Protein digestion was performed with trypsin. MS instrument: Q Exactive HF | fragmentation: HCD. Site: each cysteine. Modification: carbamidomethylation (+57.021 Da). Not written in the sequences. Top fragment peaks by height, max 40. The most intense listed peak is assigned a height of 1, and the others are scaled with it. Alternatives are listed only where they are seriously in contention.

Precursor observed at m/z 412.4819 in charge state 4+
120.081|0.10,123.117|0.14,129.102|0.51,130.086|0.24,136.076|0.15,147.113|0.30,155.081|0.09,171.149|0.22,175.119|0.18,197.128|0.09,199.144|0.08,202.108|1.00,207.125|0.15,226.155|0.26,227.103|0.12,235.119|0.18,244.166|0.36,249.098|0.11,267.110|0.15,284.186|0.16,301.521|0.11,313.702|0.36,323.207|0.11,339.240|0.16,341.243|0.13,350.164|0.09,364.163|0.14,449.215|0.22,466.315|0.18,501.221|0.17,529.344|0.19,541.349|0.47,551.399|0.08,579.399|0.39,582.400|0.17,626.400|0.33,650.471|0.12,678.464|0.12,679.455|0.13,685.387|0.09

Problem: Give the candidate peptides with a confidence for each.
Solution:
* [Acetyl]-SHPHPELGAPPKLPK (almost certain, 99%)

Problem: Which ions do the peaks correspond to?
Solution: y1-18 129.102 | y1-17 130.086 | y1 147.113 | y2-18 226.155 | y2 244.166 | b2-18 249.098 | b2 267.110 | PPK internal 323.207 | y3-18 339.240 | b3 364.163 | b8^2 449.215 | b4 501.221 | y5 582.400 | y6 679.455

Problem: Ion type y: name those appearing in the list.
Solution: y1, y2, y5 and y6.